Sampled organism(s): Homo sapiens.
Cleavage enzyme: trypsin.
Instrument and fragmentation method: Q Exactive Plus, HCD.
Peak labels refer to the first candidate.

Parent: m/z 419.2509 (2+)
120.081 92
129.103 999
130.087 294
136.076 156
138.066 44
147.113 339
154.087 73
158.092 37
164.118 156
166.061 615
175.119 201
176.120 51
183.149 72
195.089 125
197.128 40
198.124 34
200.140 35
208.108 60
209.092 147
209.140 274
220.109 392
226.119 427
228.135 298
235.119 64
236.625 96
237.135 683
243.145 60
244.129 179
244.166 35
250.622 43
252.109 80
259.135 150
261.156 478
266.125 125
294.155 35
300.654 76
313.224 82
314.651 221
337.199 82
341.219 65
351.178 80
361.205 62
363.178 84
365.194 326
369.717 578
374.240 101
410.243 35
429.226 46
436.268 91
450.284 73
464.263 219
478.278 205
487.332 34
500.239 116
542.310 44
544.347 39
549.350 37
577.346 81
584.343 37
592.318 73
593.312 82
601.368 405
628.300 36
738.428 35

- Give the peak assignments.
  129.103 y1-H2O | 130.087 y1-NH3 | 147.113 y1 | 209.140 a2 | 228.135 internal GGL | 237.135 b2 | 243.145 y2-H2O | 244.129 y2-NH3 | 244.166 y4 2+ | 252.109 internal HGG | 261.156 y2 | 294.155 b3 | 341.219 internal LIN | 351.178 b4 | 361.205 y7-NH3 2+ | 365.194 internal HGGL | 369.717 y7 2+ | 374.240 y3 | 410.243 precursor-H2O 2+ | 436.268 a5 | 464.263 b5 | 544.347 y5 | 549.350 a6 | 577.346 b6 | 584.343 y6-NH3 | 601.368 y6 | 738.428 y7

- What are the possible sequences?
  - VHGGLINK - secure

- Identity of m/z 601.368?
  The peak at m/z 601.368 is assigned to y6, which represents the last 6 residues (GGLINK), charge 1+.

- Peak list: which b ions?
  b2, b3, b4, b5 and b6.